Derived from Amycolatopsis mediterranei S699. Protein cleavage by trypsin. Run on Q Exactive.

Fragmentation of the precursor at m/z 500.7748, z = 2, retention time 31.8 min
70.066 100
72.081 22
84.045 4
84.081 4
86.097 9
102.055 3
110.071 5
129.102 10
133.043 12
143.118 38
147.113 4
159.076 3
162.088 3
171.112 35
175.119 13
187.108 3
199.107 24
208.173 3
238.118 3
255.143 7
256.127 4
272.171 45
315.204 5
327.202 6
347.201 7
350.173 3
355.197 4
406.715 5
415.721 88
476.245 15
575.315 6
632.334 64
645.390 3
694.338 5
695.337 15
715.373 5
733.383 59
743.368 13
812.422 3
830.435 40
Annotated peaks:
| m/z | ion |
|---|---|
| 70.066 | immonium P |
| 415.721 | y8(2+) |
| 632.334 | y6 |
| 733.383 | y7 |
| 830.435 | y8 |
| 143.118 | a2 |
| 171.112 | b2 |
| 199.107 | int. PT |
| 72.081 | immonium V |
| 476.245 | y4 |
| 175.119 | y1 |
| 347.201 | y3 |
| 575.315 | y5 |
| 406.715 | y8-18(2+) |
| 715.373 | y7-18 |
| 355.197 | int. VPTG |
| 256.127 | int. PTG |
| 84.045 | immonium E-18 |
| 812.422 | y8-18 |
| 238.118 | int. PTG-18 |
| 102.055 | immonium E |
| 159.076 | int. TG |
Possible sequences: {"AVPTGVEATR": "99%"}
Modified residues: none
Molecular formula: C42H73N13O15
Bond coverage: 7 of 9
From protein: Two-component system response regulator (RAM_03910, A0A9R0NRF7)
Protein's organism: Amycolatopsis mediterranei
Neutral mass: 999.535 Da
Order not shown by the fragments: A1-V2, A8-T9